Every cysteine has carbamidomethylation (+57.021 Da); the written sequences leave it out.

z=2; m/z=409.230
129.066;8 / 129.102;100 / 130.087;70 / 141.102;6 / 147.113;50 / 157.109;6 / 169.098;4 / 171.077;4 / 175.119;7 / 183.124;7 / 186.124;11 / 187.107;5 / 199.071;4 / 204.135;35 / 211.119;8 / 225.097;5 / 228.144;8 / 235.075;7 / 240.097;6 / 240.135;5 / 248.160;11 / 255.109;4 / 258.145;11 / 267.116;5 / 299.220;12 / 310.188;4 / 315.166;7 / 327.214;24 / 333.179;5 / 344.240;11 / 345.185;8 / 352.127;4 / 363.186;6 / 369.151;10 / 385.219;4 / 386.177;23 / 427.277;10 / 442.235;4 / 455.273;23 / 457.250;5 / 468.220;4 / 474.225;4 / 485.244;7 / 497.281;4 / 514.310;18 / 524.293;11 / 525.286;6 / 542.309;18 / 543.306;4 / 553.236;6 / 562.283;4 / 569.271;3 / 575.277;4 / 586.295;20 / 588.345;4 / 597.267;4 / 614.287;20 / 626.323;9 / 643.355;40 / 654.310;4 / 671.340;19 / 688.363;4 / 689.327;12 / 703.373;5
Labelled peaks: {"147.113": "y1", "363.186": "y3", "228.144": "b2", "327.214": "b3", "455.273": "b4", "542.309": "b5", "671.340": "b6", "129.102": "y1-H2O", "130.087": "y1-NH3", "258.145": "y2-H2O", "474.225": "y4-NH3", "211.119": "b2-NH3", "310.188": "b3-NH3", "524.293": "b5-H2O", "525.286": "b5-NH3", "654.310": "b6-NH3", "299.220": "a3", "427.277": "a4", "514.310": "a5", "643.355": "a6", "315.166": "internal-VQS"}
Plausible peptides:
1. RAVQSEK (0.98)
Share of listed intensity explained: 58%; Source protein: Small ribosomal subunit protein bS20 (rpsT, B4F2T3); Residues: 10-16; Taxon: Proteus mirabilis; Residues the ladder does not order: R1-A2
Another precursor seems to contribute: NDRVEGK/2 at m/z 409.21, with y2 204.135, y3 333.179, b3 386.177, b4 485.244, y5 588.345, b5 614.287, y6 703.373

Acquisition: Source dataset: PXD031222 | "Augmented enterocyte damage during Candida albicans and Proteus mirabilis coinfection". Organisms in this study: Candida albicans and Proteus mirabilis HI4320. Recorded for this sample: strain: HI4320; medium: KBM cell culture medium; treatment: none (unconditioned medium); time: 5 h. The peptides come from proteins digested with trypsin. The peptides were measured on Q Exactive HF.